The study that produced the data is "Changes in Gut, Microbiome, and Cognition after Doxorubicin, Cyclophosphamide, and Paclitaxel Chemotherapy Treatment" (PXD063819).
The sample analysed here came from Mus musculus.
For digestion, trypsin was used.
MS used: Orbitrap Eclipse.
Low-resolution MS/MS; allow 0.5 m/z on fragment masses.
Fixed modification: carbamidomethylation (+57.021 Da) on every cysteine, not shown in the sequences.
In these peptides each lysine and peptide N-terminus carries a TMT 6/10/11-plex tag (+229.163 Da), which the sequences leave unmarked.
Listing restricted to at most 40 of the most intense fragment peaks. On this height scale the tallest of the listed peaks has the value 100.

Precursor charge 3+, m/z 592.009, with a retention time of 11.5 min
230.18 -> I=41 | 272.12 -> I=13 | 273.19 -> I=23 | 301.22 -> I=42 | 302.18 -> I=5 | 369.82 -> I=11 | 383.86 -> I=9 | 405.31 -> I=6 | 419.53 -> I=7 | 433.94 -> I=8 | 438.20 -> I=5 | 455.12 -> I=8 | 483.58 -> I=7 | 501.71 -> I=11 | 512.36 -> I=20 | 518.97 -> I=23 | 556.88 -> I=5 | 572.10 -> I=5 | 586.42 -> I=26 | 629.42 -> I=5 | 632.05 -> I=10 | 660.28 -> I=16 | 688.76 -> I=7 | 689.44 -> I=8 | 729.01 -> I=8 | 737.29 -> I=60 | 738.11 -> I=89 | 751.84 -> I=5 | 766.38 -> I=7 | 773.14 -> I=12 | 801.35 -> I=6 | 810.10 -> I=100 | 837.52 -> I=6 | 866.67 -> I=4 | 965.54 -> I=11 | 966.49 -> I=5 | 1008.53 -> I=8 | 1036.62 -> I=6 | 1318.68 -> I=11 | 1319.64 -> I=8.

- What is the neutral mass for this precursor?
  1773.005 Da, found by subtracting 1.00728 from the m/z and multiplying the difference by 3.

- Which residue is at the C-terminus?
  Arginine (R)

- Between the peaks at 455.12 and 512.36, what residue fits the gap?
  Subtraction gives 57.24, which matches the residue mass of glycine (G) (57.02).

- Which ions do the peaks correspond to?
  737.29 is y13++, 301.22 is b1, 273.19 is a1, 518.97 is y8++, 512.36 is b4, 660.28 is y11++, 272.12 is y2, 965.54 is y7, 501.71 is b12+++, 369.82 is b6++, 632.05 is y10++, 383.86 is y4++, 1008.53 is b10, 455.12 is b3, 433.94 is b8++, 483.58 is y7++, 419.53 is y5++, 688.76 is y12++, 766.38 is y4, 837.52 is y5, 1036.62 is y8, 405.31 is b7++, 966.49 is y7 isotope, 629.42 is y3, 751.84 is b12++

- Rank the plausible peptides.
    APGGPEAGAAHKPR	99%

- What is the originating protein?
  RIKEN cDNA 2200002D01 gene (2200002D01Rik, Q9D809), residues 32 to 45 (shared; other genes: 1).